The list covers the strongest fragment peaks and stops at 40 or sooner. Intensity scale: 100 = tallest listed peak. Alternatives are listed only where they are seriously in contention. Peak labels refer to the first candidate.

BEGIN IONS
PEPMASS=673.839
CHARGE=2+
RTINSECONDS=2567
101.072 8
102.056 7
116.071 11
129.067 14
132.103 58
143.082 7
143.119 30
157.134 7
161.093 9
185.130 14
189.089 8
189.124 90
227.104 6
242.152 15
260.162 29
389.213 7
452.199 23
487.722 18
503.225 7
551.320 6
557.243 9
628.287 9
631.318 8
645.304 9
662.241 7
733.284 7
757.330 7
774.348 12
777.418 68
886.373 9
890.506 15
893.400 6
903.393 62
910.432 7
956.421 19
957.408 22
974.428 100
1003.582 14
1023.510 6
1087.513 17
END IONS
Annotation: 101.072 -> a2+ | 102.056 -> immonium E | 129.067 -> b2+ | 132.103 -> y1+ | 157.134 -> int. LA-CO | 185.130 -> int. LA | 189.124 -> y2+ | 242.152 -> b3+ | 260.162 -> y3+ | 557.243 -> b6-NH3+ | 645.304 -> b7+ | 774.348 -> b8+ | 886.373 -> b9-NH3+ | 903.393 -> b9+ | 910.432 -> b10-CH4SO+ | 956.421 -> b10-H2O+ | 957.408 -> b10-NH3+ | 974.428 -> b10+ | 1023.510 -> b11-CH4SO+ | 1087.513 -> b11+
Peptide: AGLANM(ox)AEEALAGL
Reliability: 99%
PTMs: oxidation on M6; Elemental formula: C56H95N15O21S; Calculated mass: 1345.6548 Da; Explained intensity: 65%; Bonds covered: 9 of 13; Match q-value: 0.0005; Termini: one end was not made by the enzyme

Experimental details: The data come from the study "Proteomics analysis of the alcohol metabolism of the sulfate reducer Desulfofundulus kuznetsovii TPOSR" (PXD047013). Sampled organism(s): Desulfofundulus sp. TPOSR. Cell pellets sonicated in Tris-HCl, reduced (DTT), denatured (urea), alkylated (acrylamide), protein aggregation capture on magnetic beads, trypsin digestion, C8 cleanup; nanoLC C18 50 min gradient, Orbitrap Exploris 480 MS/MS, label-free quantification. Sample conditions: strain: TPOSR (DSM 110707); genome: GCF_011393055.1; material: cells; treatment: methanol (20 mM) as electron donor; time: mid-exponential phase. Digestion of the proteins employed trypsin. For these measurements the instrument was Orbitrap Exploris 480 and fragmentation was done by HCD.